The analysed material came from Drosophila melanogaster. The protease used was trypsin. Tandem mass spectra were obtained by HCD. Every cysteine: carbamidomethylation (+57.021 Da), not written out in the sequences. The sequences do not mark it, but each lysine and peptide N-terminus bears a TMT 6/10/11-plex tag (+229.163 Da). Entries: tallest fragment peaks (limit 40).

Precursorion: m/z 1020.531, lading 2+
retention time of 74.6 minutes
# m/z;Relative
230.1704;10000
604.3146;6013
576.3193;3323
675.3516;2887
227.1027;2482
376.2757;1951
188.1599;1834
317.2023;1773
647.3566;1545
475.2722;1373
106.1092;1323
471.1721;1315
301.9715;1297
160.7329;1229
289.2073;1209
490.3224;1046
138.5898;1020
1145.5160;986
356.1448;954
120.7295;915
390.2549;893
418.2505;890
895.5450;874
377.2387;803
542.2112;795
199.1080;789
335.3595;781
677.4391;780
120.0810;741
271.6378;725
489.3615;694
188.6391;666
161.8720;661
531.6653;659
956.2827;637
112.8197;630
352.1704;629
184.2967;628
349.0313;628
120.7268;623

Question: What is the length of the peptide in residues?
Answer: 15 residues long.

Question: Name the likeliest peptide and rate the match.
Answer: STGEAPEEDAFTSLK
Estimated confidence: very strong
Not ruled out: none found

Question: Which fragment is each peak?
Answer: 120.0810 is F immonium, 230.1704 is intact tag, 289.2073 is a1, 317.2023 is b1, 356.1448 is PEE internal, 376.2757 is y1, 390.2549 is a2, 418.2505 is b2, 471.1721 is PEED internal, 475.2722 is b3, 489.3615 is y2, 542.2112 is PEEDA internal, 576.3193 is a4, 604.3146 is b4, 647.3566 is a5, 675.3516 is b5, 677.4391 is y4, 895.5450 is y6, 1145.5160 is b9